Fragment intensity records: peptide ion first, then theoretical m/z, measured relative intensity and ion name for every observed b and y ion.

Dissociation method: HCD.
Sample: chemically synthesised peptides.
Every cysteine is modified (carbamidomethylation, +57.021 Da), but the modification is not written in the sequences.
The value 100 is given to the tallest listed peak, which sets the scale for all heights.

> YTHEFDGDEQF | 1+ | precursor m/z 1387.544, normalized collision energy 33
- 402.177[94%] b3
- 531.220[100%] b4
- 678.288[24%] b5
- 793.315[32%] b6
- 850.337[8%] b7
- 965.364[30%] b8
- 1094.406[22%] b9
- 1123.433[20%] y9
- 1222.465[9%] b10

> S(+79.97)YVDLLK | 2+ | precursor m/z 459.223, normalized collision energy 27
- 147.113[14%] y1
- 260.197[9%] y2
- 294.192[2%] y5++
- 373.281[9%] y3
- 375.723[3%] y6++
- 430.137[1%] b3
- 488.308[39%] y4
- 587.376[100%] y5
- 750.440[32%] y6

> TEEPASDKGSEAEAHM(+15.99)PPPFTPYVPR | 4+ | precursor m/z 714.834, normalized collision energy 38
- 175.119[17%] y1
- 231.098[61%] b2
- 272.172[24%] y2
- 316.182[26%] y5++
- 360.140[12%] b3
- 371.240[14%] y3
- 440.240[2%] y7++
- 488.766[2%] y8++
- 534.303[40%] y4
- 537.293[17%] y9++
- 585.819[5%] y10++
- 631.356[100%] y5
- 732.404[15%] y6
- 770.332[3%] b15++
- 843.849[7%] b16++
- 879.472[8%] y7
- 976.525[24%] y8
- 1073.578[12%] y9
- 1170.631[34%] y10

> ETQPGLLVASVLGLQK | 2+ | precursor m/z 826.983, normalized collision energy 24
- 147.113[4%] y1
- 231.098[2%] b2
- 275.171[6%] y2
- 359.156[17%] b3
- 388.255[3%] y3
- 445.277[17%] y4
- 513.230[2%] b5
- 558.361[9%] y5
- 626.314[12%] b6
- 647.908[99%] y13++
- 657.429[6%] y6
- 711.938[16%] y14++
- 739.398[11%] b7
- 744.461[19%] y7
- 815.499[41%] y8
- 838.467[8%] b8
- 909.504[3%] b9
- 914.567[43%] y9
- 1027.651[43%] y10
- 1140.735[5%] y11
- 1197.757[7%] y12
- 1208.688[2%] b12
- 1294.809[100%] y13

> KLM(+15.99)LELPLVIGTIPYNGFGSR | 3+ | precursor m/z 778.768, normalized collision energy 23
- 421.246[3%] b7++
- 449.214[17%] y8++
- 477.788[3%] b8++
- 505.756[2%] y9++
- 527.322[17%] b9++
- 583.865[15%] b10++
- 612.375[10%] b11++
- 631.348[2%] b5
- 637.305[2%] y6
- 641.333[2%] y12++
- 662.899[11%] b12++
- 744.432[5%] b6
- 800.369[2%] y7
- 897.421[100%] y8
- 954.569[9%] b8
- 1010.505[3%] y9
- 1053.638[20%] b9
- 1111.553[3%] y10
- 1166.722[3%] b10
- 1168.575[6%] y11
- 1223.743[1%] b11
- 1281.659[2%] y12
- 1324.791[2%] b12
- 1437.875[3%] b13

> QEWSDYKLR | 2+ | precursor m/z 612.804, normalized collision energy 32
- 175.119[47%] y1
- 258.108[29%] b2
- 288.203[28%] y2
- 290.184[7%] y4++
- 347.698[4%] y5++
- 391.214[12%] y6++
- 416.298[24%] y3
- 444.188[6%] b3
- 484.253[20%] y7++
- 548.775[6%] y8++
- 579.361[85%] y4
- 694.388[46%] y5
- 781.420[100%] y6
- 967.500[97%] y7
- 1096.542[11%] y8